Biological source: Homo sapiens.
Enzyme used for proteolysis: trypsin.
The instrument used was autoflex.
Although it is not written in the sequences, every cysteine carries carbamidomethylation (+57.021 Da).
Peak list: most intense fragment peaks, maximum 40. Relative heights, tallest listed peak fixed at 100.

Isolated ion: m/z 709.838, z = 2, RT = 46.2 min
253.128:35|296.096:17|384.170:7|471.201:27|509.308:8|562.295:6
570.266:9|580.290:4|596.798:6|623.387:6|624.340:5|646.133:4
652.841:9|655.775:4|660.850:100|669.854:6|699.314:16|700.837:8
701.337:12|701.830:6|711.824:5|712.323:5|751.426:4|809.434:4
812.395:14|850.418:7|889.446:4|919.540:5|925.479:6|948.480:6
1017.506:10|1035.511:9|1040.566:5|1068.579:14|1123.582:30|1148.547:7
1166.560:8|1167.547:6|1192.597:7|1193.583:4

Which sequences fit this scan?
KS(ph)PTLLEVSMPH
Conf.: near certain, 99%
Other possibilities: none

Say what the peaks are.
m/z 253.128: y2
m/z 296.096: b2
m/z 384.170: y3
m/z 471.201: y4
m/z 509.308: b5-H3PO4
m/z 562.295: y10(2+)
m/z 570.266: y5
m/z 596.798: y11-H3PO4(2+)
m/z 660.850: precursor-H3PO4(2+)
m/z 699.314: y6
m/z 700.837: precursor-H2O(2+)
m/z 701.337: precursor-H2O(2+) isotope
m/z 751.426: b7-H3PO4
m/z 812.395: y7
m/z 925.479: y8
m/z 948.480: b8
m/z 1017.506: b9-H2O
m/z 1035.511: b9
m/z 1068.579: b10-H3PO4
m/z 1123.582: y10
m/z 1148.547: b10-H2O
m/z 1166.560: b10
m/z 1192.597: y11-H3PO4

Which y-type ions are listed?
y2, y3, y4, y5, y6, y7, y8 and y10.

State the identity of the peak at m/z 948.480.
m/z 948.480 represents b8, namely the first 8 residues (KSPTLLEV), charge 1+.

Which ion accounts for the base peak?
Ion: precursor-H3PO4(2+). m/z: 660.850. Corresponds to the whole peptide after loss of phosphoric acid.